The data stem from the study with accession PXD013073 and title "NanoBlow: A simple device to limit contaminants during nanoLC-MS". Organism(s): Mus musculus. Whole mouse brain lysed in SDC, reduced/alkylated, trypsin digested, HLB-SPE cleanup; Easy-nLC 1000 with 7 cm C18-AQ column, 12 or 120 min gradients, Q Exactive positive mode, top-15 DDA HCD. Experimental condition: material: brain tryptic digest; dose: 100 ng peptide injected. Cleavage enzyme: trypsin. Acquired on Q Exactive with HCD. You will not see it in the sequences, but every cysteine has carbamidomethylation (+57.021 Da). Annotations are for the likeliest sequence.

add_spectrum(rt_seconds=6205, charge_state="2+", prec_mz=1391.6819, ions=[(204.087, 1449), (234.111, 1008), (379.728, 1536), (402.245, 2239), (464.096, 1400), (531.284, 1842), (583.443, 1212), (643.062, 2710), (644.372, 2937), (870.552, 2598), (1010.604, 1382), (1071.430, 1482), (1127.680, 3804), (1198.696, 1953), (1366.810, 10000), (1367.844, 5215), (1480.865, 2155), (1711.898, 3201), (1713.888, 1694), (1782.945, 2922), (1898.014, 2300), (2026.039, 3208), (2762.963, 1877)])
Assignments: y3 402.245; y4 531.284; y5 644.372; y7 870.552; y10 1127.680; y11 1198.696; y13 1366.810; y14 1480.865; y16 1711.898; y17 1782.945; y19 2026.039; b10 1071.430
Top candidate: DCVGPEVENACANPAAGTVILLENLR (90%)
Formula: C116H192N34O41S2 | Theoretical neutral mass: 2781.3426 Da | Mass error: +2.4 ppm | Share of listed intensity explained: 64% | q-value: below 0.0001 | Protein match: Phosphoglycerate kinase 1 (Pgk1, P09411) | Position in protein: 98-123 | Taxon: Mus musculus | Order not shown by the fragments: D1-V7, E8-N9, C11-A12, P14-A15, G17-V19, N24-R26